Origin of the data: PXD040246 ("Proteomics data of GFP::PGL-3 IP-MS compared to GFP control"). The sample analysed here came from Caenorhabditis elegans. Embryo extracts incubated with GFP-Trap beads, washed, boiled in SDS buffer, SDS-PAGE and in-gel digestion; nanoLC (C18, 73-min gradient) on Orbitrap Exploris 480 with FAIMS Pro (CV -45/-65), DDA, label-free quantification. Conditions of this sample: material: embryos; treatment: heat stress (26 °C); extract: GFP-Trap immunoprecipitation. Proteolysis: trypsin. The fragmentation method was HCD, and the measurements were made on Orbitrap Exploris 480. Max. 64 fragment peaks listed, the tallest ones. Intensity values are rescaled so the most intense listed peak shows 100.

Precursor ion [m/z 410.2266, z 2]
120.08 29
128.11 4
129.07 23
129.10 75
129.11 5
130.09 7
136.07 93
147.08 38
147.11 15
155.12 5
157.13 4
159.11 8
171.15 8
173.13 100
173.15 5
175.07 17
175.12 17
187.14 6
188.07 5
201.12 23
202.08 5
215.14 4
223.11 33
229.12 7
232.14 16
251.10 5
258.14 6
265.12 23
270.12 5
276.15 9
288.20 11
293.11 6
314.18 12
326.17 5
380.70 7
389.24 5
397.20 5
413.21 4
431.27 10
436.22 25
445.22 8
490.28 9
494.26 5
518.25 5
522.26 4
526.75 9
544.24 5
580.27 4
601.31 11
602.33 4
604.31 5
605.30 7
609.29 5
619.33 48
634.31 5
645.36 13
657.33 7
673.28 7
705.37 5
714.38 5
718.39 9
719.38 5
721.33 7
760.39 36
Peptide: TVETLEK [0.99]
Precursor mass error: +0.1 ppm
Matched intensity: 35%
Backbone bonds with an ion: 6 of 6
Protein match: Putative actin-binding protein UNC-115 (unc-115, O77133)
Position in protein: 417-423
Order not shown by the fragments: none
Interpreted peaks: a2 = 173.13; y1-H2O = 129.10; y5 = 619.33; b2 = 201.12; y1 = 147.11; y5-H2O = 601.31; y4 = 490.28; y6 = 718.39; y2 = 276.15; y1-NH3 = 130.09; y2-H2O = 258.14; y3 = 389.24